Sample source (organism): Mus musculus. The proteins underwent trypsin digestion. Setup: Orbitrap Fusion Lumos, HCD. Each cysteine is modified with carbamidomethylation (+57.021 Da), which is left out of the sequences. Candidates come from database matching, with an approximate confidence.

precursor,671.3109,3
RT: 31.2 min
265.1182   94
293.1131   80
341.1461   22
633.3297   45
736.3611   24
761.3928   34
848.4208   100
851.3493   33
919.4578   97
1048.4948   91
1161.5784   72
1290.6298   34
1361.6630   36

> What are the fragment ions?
[(633.3297, "y4"), (761.3928, "y5"), (848.4208, "y6"), (919.4578, "y7"), (1048.4948, "y8"), (1161.5784, "y9"), (1290.6298, "y10"), (1361.6630, "y11"), (293.1131, "b2"), (851.3493, "b7"), (736.3611, "y12-H2O^2"), (265.1182, "a2")]

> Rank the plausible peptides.
1. YEETQAELEASQK[GG]ESR [very high, 99%]